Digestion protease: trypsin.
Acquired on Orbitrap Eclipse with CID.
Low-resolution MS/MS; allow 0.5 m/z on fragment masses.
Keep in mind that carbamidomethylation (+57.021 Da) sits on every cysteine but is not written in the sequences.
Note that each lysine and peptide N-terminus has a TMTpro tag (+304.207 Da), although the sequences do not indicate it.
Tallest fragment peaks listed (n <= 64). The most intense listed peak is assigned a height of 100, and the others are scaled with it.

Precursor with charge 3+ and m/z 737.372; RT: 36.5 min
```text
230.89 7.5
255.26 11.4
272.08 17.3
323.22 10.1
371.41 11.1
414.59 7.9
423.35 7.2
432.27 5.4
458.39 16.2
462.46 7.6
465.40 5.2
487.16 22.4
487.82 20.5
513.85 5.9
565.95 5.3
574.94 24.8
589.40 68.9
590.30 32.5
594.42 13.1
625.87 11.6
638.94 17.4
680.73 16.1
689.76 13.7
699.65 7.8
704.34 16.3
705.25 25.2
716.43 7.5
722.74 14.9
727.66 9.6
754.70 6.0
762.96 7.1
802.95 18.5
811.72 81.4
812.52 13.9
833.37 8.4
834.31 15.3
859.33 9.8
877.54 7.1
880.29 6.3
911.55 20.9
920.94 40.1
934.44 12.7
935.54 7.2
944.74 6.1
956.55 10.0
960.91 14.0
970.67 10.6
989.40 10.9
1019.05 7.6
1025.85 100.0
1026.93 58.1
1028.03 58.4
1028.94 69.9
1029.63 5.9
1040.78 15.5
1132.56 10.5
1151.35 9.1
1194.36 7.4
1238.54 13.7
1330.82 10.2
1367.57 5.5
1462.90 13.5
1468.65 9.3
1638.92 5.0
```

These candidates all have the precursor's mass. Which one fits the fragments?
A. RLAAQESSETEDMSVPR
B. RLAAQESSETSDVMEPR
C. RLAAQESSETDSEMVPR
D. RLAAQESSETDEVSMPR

Candidate A: RLAAQESSETEDMSVPR.

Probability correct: 99%
Peak labels: 811.72 (b12^2) | 589.40 (y5) | 590.30 (y5 iso1) | 911.55 (b14-H2O^2) | 638.94 (b9^2) | 272.08 (y2) | 704.34 (y6) | 458.39 (y4) | 960.91 (b15-H2O^2) | 689.76 (b10^2) | 934.44 (y8) | 255.26 (y2-NH3) | 371.41 (y3) | 1132.56 (y10-H2O) | 323.22 (b3^2) | 956.55 (b6-NH3) | 833.37 (y7) | 699.65 (b4-NH3) | 716.43 (b4) | 935.54 (y8 iso1)